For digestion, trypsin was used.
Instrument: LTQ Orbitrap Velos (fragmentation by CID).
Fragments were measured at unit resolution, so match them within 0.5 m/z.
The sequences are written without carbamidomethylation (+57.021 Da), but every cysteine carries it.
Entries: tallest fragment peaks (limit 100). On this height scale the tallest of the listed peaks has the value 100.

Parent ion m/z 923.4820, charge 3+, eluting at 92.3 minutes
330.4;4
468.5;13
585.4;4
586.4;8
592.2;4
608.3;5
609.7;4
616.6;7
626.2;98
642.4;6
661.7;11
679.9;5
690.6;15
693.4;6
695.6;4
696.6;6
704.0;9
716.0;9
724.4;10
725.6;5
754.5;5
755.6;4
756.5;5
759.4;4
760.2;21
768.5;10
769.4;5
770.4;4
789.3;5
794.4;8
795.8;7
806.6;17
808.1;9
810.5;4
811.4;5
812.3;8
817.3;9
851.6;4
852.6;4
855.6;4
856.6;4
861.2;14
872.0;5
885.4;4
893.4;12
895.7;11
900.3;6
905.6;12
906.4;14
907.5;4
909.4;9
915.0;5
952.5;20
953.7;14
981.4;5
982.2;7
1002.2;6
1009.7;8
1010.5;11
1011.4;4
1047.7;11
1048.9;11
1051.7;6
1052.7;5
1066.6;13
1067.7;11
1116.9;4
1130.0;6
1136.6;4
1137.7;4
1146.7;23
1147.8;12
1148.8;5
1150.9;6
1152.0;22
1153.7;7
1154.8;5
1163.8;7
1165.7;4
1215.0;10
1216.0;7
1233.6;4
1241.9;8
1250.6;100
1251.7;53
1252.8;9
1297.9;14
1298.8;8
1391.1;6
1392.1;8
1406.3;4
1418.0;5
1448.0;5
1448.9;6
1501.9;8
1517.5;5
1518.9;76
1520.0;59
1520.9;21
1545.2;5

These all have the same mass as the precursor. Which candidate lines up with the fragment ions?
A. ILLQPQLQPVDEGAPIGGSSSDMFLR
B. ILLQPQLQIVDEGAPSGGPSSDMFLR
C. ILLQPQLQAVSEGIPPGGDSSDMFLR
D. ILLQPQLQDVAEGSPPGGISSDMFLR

Pick B, ILLQPQLQIVDEGAPSGGPSSDMFLR. The b and y ion matches total 9 for A, 23 for B, 13 for C and 10 for D.

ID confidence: 99%
Peak annotations: y12 = 1250.6, y12²⁺ = 626.2, b14 = 1518.9, b14 M+1 = 1520.0, y12 M+1 = 1251.7, b10 = 1146.7, b14²⁺ = 760.2, y8 = 952.5, b7 = 806.6, b25²⁺ = 1297.9, y8 M+1 = 953.7, y10 = 1066.6, b4 = 468.5, b10 M+1 = 1147.8, y10 M+1 = 1067.7, y13²⁺ = 661.7, b9 = 1047.7, y23²⁺ = 1215.0, y6 = 768.5, b13²⁺ = 724.4, y9 = 1009.7, b14-NH3 = 1501.9, y19²⁺ = 982.2, y11 = 1153.7, b13 M+1 = 1448.9, b6 = 693.4, b13 = 1448.0, y15²⁺ = 754.5, y6 M+1 = 769.4, y11 M+1 = 1154.8, y12-NH3 = 1233.6, y11-NH3 = 1136.6, y7 = 855.6